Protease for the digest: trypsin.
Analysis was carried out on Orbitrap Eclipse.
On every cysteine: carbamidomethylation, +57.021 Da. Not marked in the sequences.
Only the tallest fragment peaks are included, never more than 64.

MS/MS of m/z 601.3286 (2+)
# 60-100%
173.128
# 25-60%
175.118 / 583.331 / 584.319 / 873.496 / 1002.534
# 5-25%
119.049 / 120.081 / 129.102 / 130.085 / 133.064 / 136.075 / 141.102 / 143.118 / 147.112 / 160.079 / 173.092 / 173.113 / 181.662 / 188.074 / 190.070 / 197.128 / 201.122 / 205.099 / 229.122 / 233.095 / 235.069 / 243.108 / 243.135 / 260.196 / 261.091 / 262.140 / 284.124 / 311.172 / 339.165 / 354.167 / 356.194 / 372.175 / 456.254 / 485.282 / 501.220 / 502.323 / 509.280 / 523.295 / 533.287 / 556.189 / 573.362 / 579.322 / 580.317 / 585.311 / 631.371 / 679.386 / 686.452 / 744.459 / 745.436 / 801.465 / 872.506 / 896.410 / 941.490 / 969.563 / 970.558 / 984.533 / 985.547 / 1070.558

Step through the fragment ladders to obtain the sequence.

For precursor m/z 601.3286 and charge 2+: neutral mass 1200.643 Da.

y series from the C-terminal end, starting value H2O + H+ (19.018):
y1 147.112: +128.094 = K
y2 260.196: +113.084 = L/I
y4 502.323: +242.127 = a mass that would fit E + L/I, or K + N
y5 573.362: +71.039 = A
y6 686.452: +113.090 = L/I
y7 801.465: +115.013 = D
y8 872.506: +71.041 = A
y9 969.563: +97.057 = P
From the final y ion to the whole peptide (MH+): 232.09 = a mass that would fit M + T

Sequence with mass gaps: {232.09}PADLA{242.127}LK. L stands for leucine or isoleucine, which have the same mass.

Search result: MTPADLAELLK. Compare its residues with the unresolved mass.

Gap 232.09 -> MT (232.088)
Gap 242.127 -> EL (242.127)
The whole peptide comes to 1200.642 Da, against 1200.643 measured.

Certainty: 99%
Peak assignments: y1 (147.11), y2 (260.20), y4 (502.32), y5 (573.36), y6 (686.45), y7 (801.47), y8 (872.51), y9 (969.56), y9²⁺ (485.28), b2 (233.10), y1-H2O (129.10), y1-NH3 (130.09), a2 (205.10), y9 M+1 (970.56)